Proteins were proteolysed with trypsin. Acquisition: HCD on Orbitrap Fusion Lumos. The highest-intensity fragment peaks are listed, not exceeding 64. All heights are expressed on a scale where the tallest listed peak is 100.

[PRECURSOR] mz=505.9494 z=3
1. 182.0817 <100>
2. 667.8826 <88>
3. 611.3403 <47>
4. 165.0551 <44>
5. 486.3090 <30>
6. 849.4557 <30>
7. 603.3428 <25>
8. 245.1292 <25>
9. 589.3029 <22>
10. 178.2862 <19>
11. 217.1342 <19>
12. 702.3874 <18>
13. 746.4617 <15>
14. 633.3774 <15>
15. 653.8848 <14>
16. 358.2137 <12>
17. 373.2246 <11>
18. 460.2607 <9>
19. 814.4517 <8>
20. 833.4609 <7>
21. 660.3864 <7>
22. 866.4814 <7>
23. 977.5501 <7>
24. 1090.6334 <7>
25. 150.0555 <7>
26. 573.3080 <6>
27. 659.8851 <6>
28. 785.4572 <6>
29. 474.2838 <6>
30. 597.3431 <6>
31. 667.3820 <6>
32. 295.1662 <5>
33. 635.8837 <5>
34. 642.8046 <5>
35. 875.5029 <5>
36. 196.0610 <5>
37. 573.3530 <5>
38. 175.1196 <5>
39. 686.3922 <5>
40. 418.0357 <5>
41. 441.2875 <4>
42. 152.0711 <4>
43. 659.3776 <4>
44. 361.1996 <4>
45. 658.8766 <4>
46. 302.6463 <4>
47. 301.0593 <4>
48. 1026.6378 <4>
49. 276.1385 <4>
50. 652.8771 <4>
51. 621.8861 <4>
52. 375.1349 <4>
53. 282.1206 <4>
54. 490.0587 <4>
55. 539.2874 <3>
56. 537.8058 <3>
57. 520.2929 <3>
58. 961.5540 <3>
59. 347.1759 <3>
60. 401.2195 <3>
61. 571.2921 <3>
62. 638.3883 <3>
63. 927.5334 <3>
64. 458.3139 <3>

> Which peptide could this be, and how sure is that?
KM[+15.9949]ALELFKPFIY
P(correct): 99%

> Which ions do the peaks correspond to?
182.08: y1, 217.13: int. PF-CO, 245.13: int. PF, 276.14: b2, 295.17: y2, 347.18: b3, 358.21: int. PFI, 373.22: int. FKP, 460.26: b4, 486.31: int. LFKP, 520.29: int. FKPF, 537.81: b9 2+, 539.29: y4, 571.29: b5-H2O, 589.30: b5, 611.34: b10 2+, 638.39: b6-CH4SO, 658.88: b11-H2O 2+, 659.38: b11-H2O 2+ 13C, 659.89: b11-H2O 2+ 13C2, 660.39: b11-H2O 2+ 13C3, 667.38: y5, 667.88: b11 2+, 702.39: b6, 785.46: b7-CH4SO, 814.45: y6, 849.46: b7, 927.53: y7, 977.55: b8

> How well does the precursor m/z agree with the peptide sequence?
From the calculated m/z, 505.9475, an error of +3.7 ppm follows.